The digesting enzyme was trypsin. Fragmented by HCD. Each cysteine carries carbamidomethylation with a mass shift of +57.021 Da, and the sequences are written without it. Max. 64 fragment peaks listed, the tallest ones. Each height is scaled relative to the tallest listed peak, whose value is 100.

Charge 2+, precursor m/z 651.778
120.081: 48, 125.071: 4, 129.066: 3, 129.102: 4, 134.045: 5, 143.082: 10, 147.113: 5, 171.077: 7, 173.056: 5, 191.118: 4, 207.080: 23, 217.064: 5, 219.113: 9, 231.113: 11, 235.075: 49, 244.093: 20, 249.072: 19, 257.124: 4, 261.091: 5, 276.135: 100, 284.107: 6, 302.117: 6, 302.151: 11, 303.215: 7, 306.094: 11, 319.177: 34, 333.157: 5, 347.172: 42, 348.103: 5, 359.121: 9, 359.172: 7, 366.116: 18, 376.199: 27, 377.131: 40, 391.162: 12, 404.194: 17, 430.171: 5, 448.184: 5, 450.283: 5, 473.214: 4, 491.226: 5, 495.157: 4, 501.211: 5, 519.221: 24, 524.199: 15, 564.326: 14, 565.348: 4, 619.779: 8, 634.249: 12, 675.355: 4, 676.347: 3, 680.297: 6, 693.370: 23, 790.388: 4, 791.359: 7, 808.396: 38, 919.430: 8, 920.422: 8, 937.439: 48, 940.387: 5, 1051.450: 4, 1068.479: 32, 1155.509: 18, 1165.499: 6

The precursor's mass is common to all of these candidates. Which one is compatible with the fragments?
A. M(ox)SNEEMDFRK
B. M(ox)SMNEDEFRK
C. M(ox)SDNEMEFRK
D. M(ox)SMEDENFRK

Option D. b and y ions with a match: 6 for A, 8 for B, 6 for C and 12 for D.

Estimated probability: 99%
Annotated peaks: Imm-F at 120.081; y1-H2O at 129.102; y1 at 147.113; b2-CH4SO at 171.077; a2 at 207.080; b2-H2O at 217.064; b2 at 235.075; internal-EN at 244.093; internal-ME at 261.091; b3-CH4SO at 302.117; y2 at 303.215; b3-H2O at 348.103; internal-DEN at 359.121; b3 at 366.116; internal-ENF at 391.162; y3 at 450.283; b4 at 495.157; y4 at 564.326; precursor-CH4SO^2 at 619.779; y5-H2O at 675.355; y5-NH3 at 676.347; y5 at 693.370; y6-H2O at 790.388; y6 at 808.396; y7-H2O at 919.430; y7 at 937.439; y8-NH3 at 1051.450; y8 at 1068.479; y9 at 1155.509